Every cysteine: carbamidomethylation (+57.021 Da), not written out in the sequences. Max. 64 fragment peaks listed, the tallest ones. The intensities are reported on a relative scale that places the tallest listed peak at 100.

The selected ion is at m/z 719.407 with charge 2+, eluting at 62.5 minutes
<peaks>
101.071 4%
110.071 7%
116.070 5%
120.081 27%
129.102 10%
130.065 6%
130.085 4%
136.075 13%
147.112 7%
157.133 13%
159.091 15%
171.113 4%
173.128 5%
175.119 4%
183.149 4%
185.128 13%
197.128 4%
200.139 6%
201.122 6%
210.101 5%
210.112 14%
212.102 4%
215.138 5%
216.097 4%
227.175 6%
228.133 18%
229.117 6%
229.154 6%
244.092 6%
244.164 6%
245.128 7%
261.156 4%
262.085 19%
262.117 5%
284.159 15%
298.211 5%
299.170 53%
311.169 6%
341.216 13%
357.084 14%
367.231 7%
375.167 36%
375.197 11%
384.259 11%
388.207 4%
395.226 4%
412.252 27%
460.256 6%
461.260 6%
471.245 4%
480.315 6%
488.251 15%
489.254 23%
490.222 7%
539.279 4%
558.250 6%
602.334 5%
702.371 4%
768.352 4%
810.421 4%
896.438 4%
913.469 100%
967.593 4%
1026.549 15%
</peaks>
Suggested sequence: ALNLLPNVLDGGNK - secure
Mods: none | Molecular formula: C63H108N18O20 | Theoretical neutral mass: 1436.7987 Da | Intensity explained: 45% | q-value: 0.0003 | Precursor neutral mass: 1436.799 Da | Stretches of unproven order: A1-L2, P6-N7, V8-L9
Fragment matches:
129.10 y(1)-H2O
130.09 y(1)-NH3
147.11 y(1)
157.13 a(2)
185.13 b(2)
261.16 y(2)
299.17 b(3)
311.17 PNV internal
341.22 LNL internal
375.20 y(4)
384.26 a(4)
395.23 b(4)-NH3
412.25 b(4)
490.22 y(5)
539.28 PNVLD internal
702.37 y(7)
896.44 y(9)-NH3
913.47 y(9)
1026.55 y(10)

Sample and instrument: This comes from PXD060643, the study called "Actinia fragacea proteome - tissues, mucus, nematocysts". Derived from Actinia fragacea. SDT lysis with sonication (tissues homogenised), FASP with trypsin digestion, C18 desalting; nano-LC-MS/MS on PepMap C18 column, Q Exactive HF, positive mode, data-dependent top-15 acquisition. Recorded for this sample: extract: SDT buffer protein extract, trypsin digest. Cleaved with trypsin. Data acquired on Q Exactive HF.